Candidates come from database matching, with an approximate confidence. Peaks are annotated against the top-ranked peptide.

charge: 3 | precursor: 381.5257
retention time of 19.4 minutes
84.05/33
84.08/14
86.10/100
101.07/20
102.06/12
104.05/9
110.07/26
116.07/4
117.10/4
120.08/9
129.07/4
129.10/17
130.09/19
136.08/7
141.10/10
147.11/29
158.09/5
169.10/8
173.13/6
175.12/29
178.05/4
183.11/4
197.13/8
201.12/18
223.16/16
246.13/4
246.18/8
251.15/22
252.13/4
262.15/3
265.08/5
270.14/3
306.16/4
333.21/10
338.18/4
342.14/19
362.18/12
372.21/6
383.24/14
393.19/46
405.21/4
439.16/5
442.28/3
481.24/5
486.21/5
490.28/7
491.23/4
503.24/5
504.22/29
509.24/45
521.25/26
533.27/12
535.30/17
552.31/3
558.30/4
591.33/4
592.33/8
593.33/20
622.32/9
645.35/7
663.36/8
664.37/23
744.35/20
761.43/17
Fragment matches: y1 +R at 175.12, y2 +M at 306.16, y3 +S at 393.19, y4 +Q at 521.25, b2 +HI at 251.15, b4 +EE at 509.24, b5 +L at 622.32, y1-NH3 at 158.09, y4-H2O at 503.24, y4-NH3 at 504.22, y4-H2O++ at 252.13, b3-H2O at 362.18, b4-H2O at 491.23, a2 at 223.16, a4 at 481.24, Imm-E-H2O at 84.05, Imm-L/I at 86.10, Imm-Q at 101.07, Imm-E at 102.06, Imm-M at 104.05, Imm-H at 110.07
Proposed sequence: HIEELQSMR (0.99)
Calculated mass: 1141.5550 Da
Share of listed intensity explained: 53%
Backbone bonds with an ion: 6 of 8
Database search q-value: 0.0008
Observed mass: 1141.555 Da
Order taken from the database: H1-I2

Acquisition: The proteins underwent trypsin digestion. Run on Q Exactive Plus.